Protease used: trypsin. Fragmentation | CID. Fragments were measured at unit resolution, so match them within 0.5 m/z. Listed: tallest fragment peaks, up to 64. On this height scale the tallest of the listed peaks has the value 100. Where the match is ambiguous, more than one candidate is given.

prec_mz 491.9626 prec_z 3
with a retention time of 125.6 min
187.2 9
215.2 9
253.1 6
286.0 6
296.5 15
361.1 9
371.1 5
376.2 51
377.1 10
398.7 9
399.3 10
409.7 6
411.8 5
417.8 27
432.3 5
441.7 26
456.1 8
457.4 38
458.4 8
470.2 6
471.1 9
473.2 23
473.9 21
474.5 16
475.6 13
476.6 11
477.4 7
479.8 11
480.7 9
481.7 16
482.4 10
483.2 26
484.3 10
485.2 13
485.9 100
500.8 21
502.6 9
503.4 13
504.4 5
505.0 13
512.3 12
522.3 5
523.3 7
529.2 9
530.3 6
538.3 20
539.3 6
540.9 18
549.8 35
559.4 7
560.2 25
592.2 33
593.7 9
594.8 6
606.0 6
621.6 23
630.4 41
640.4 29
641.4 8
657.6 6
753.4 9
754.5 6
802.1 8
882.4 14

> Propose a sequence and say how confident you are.
TLAILQIESEK[TMT6plex]
Match confidence: 99%
Not ruled out: none found

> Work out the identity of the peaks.
215.2 = b2 | 253.1 = y2++ | 286.0 = b3 | 296.5 = y3++ | 376.2 = y1 | 399.3 = b4 | 417.8 = y5++ | 441.7 = b8++ | 481.7 = y6++ | 485.2 = b9++ | 485.9 = p-H2O+++ | 505.0 = y2 | 512.3 = b5 | 538.3 = y7++ | 540.9 = b10-H2O++ | 549.8 = b10++ | 592.2 = y3 | 630.4 = y9++ | 640.4 = b6 | 641.4 = b6 isotope | 753.4 = b7 | 754.5 = b7 isotope | 882.4 = b8